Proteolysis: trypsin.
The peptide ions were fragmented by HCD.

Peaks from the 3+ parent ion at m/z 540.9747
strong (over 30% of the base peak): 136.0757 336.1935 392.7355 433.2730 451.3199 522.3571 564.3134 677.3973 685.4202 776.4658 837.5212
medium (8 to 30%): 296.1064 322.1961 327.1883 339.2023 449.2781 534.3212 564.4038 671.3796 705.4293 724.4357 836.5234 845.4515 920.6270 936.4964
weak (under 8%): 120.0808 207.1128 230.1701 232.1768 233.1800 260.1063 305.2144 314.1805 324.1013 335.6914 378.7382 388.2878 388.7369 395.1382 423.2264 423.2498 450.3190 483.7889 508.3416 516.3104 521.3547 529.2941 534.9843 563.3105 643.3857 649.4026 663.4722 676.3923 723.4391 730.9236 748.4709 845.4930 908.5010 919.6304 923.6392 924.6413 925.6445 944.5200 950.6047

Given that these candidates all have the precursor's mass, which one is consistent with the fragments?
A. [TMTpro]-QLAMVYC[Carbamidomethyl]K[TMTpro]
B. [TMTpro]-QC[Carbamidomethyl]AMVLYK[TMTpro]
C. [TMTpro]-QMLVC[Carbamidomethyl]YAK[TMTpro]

[TMTpro]-QMLVC[Carbamidomethyl]YAK[TMTpro], choice C.

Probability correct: 0.99
Identified fragments: 451.3199 -> y1; 677.3973 -> b3; 522.3571 -> y2; 564.3134 -> b2; 776.4658 -> b4; 136.0757 -> imm. Y; 685.4202 -> y3; 433.2730 -> b1; 845.4515 -> y4; 936.4964 -> b5; 296.1064 -> int(C[Carbamidomethyl]Y-CO); 305.2144 -> cleaved tag; 649.4026 -> a3; 324.1013 -> int(C[Carbamidomethyl]Y); 944.5200 -> y5; 395.1382 -> int(C[Carbamidomethyl]YA); 748.4709 -> a4; 260.1063 -> int(VC[Carbamidomethyl]); 423.2264 -> y4(2+); 908.5010 -> a5